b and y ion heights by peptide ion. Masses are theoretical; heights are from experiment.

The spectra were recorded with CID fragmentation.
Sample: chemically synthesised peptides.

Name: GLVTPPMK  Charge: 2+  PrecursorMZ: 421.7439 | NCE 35
696.375  400 [b7],
672.375  9999 [y6],
573.307  7997 [y5],
472.259  3100 [y4],
393.233  200 [y7(2+)],
371.229  2300 [b4],
336.691  3100 [y6(2+)],
270.181  3000 [b3],
171.113  2900 [b2],
147.113  100 [y1]

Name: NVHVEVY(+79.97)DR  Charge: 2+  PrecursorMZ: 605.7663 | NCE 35
1036.414  1800 [b8],
997.414  1700 [y7],
921.387  500 [b7],
860.355  4099 [y6],
761.287  1000 [y5],
678.357  900 [b6],
632.244  1700 [y4],
579.289  7299 [b5],
548.745  3100 [y8(2+)],
533.176  1999 [y3],
518.710  900 [b8(2+)],
499.211  9999 [y7(2+)],
461.197  600 [b7(2+)],
450.246  2300 [b4],
430.681  400 [y6(2+)],
351.178  1899 [b3],
316.626  700 [y4(2+)],
290.146  400 [y2],
214.119  100 [b2],
175.119  1100 [y1]

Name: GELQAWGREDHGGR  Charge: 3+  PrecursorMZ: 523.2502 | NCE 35
1142.522  200 [b10],
1027.496  200 [b9],
691.340  7699 [y12(2+)],
685.330  1999 [b6],
670.290  200 [y6],
668.805  200 [b12(2+)],
640.294  500 [b11(2+)],
634.798  8100 [y11(2+)],
571.765  500 [b10(2+)],
570.768  9999 [y10(2+)],
541.248  200 [y5],
535.250  5097 [y9(2+)],
514.251  700 [b9(2+)],
499.251  500 [b5],
449.730  1200 [b8(2+)],
442.210  3200 [y8(2+)],
428.214  200 [b4],
426.221  1600 [y4],
413.699  500 [y7(2+)],
300.155  700 [b3],
289.162  400 [y3],
271.128  300 [y5(2+)],
213.614  400 [y4(2+)],
187.071  800 [b2]

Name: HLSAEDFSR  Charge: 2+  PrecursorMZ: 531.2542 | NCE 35
924.442  1800 [y8],
811.358  9999 [y7],
724.326  1200 [y6],
653.289  1500 [y5],
524.246  400 [y4],
409.219  1800 [y3],
338.182  300 [b3],
251.150  4299 [b2]

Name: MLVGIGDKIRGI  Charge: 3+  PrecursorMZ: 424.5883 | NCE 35
571.327  9999 [b6],
514.306  4899 [b5],
464.782  2800 [y9(2+)],
458.309  100 [y4],
436.272  200 [y8(2+)],
379.730  200 [y7(2+)],
344.200  200 [b3],
293.705  100 [y5(2+)],
245.132  1899 [b2]

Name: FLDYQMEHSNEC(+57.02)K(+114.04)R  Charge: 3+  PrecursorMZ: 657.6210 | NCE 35
912.394  800 [y13(2+)],
907.405  100 [y6],
855.852  9999 [y12(2+)],
798.349  1100 [b6],
716.806  500 [y10(2+)],
587.257  100 [y8(2+)],
577.287  200 [y3],
522.736  400 [y7(2+)],
376.187  400 [b3],
261.160  400 [b2]

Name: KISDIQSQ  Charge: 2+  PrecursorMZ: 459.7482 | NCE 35
772.420  3899 [b7],
685.388  9999 [b6],
677.310  1600 [y6],
590.278  700 [y5],
557.329  6098 [b5],
475.251  800 [y4],
444.245  1500 [b4],
386.714  500 [b7(2+)],
362.167  3899 [y3],
343.198  300 [b6(2+)],
329.218  1000 [b3],
242.186  900 [b2],
234.108  6498 [y2],
147.076  1500 [y1]

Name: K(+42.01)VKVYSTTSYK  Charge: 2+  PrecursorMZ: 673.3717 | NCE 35
1199.631  1600 [b10],
1175.631  600 [y10],
1076.562  9999 [y9],
1036.567  1600 [b9],
949.535  3300 [b8],
948.467  9398 [y8],
849.399  9301 [y7],
848.488  1200 [b7],
747.440  400 [b6],
686.336  2099 [y6],
660.408  1600 [b5],
600.319  400 [b10(2+)],
599.304  600 [y5],
588.319  700 [y10(2+)],
538.785  3798 [y9(2+)],
518.787  300 [b9(2+)],
498.256  1600 [y4],
497.345  3798 [b4],
474.737  100 [y8(2+)],
398.276  1400 [b3],
397.208  1500 [y3],
374.224  400 [b6(2+)],
310.176  1300 [y2],
300.155  100 [y5(2+)],
270.181  2700 [b2]

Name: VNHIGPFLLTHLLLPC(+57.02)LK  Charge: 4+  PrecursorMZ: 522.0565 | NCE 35
878.488  500 [b8],
856.532  600 [y7],
833.496  100 [b15(2+)],
811.479  200 [y14(2+)],
784.969  1000 [b14(2+)],
782.968  400 [y13(2+)],
765.404  1000 [b7],
743.448  1800 [y6],
734.441  3300 [y12(2+)],
728.427  5898 [b13(2+)],
671.885  2300 [b12(2+)],
662.717  2099 [y17(3+)],
660.907  9999 [y11(2+)],
647.038  200 [b17(3+)],
630.364  1400 [y5],
624.702  600 [y16(3+)],
618.336  100 [b6],
615.343  600 [b11(2+)],
604.365  9501 [y10(2+)],
579.016  400 [y15(3+)],
556.000  200 [b15(3+)],
547.823  3798 [y9(2+)],
546.814  300 [b10(2+)],
541.321  300 [y14(3+)],
517.280  3200 [y4],
497.299  1100 [y8(2+)],
496.290  1300 [b9(2+)],
489.963  700 [y12(3+)],
485.954  700 [b13(3+)],
464.262  600 [b4],
448.259  1800 [b12(3+)],
440.941  1800 [y11(3+)],
439.748  1800 [b8(2+)],
428.770  300 [y7(2+)],
420.228  300 [y3],
410.565  400 [b11(3+)],
403.246  700 [y10(3+)],
383.206  700 [b7(2+)],
372.228  300 [y6(2+)],
365.551  200 [y9(3+)],
351.178  300 [b3],
331.869  200 [y8(3+)],
309.672  400 [b6(2+)],
261.145  100 [b5(2+)],
260.197  300 [y2],
259.144  900 [y4(2+)],
232.634  100 [b4(2+)]

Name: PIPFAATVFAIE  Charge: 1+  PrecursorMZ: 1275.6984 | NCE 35
1128.645  9999 [b11],
1065.562  800 [y10],
1015.561  4299 [b10],
944.524  1500 [b9],
797.456  900 [b8],
698.387  200 [b7],
597.340  600 [b6],
526.302  100 [b5],
455.265  100 [b4]

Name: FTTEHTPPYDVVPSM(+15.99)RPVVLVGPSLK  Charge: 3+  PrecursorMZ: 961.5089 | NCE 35
1495.866  400 [y14],
1387.653  300 [b12],
1368.707  200 [b25(2+)],
1220.122  200 [b22(2+)],
1202.656  700 [y22(2+)],
1191.612  400 [b21(2+)],
1189.516  400 [b10],
1142.078  200 [b20(2+)],
1134.127  2199 [y21(2+)],
1085.536  200 [b19(2+)],
1083.603  9999 [y20(2+)],
1074.489  600 [b9],
1036.001  200 [b18(2+)],
1035.077  500 [y19(2+)],
1008.645  200 [y10],
937.941  200 [b16(2+)],
905.019  100 [y17(2+)],
847.505  1500 [y16(2+)],
797.971  200 [y15(2+)],
748.437  900 [y14(2+)],
717.320  2300 [b6],
699.911  400 [y13(2+)],
616.273  400 [b5],
600.372  100 [y6],
501.303  300 [y5]